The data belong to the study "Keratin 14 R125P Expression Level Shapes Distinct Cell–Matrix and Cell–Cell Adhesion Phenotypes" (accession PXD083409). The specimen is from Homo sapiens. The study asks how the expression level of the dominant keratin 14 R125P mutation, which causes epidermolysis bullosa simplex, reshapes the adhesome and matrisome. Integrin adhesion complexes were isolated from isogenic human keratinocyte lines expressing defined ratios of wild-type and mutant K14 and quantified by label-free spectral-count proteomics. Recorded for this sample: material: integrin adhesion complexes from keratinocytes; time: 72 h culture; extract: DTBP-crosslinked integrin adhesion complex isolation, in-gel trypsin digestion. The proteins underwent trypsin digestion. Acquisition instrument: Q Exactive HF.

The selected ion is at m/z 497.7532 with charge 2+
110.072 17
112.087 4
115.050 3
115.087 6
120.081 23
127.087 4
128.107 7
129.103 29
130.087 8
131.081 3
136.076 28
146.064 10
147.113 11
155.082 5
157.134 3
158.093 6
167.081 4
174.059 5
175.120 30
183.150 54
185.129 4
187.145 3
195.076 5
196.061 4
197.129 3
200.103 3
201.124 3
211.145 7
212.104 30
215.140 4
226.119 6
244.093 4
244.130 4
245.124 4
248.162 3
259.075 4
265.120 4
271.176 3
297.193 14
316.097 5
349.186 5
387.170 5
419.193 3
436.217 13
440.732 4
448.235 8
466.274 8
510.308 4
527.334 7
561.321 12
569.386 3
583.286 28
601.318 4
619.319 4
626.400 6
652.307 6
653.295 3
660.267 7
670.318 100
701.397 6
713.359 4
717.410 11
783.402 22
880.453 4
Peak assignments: 175.120 y1, 349.186 y3, 436.217 y4, 583.286 y5, 670.318 y6, 783.402 y7, 880.453 y8, 440.732 y8++, 115.050 b2, 212.104 b3, 158.093 y1-NH3, 245.124 y2-NH3, 419.193 y4-NH3, 652.307 y6-H2O, 653.295 y6-NH3, 127.087 GP-CO internal, 155.082 GP internal, 183.150 PI-CO internal, 201.124 IS internal, 211.145 PI internal, 112.087 imm. R-NH3, 120.081 imm. F
Interpretation: GGPISFSSSR [0.99]
Error: +3.9 ppm
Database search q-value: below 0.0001
Protein match: Myosin-10 (MYH10, P35580)
Observed mass: 993.492 Da
Order not shown by the fragments: none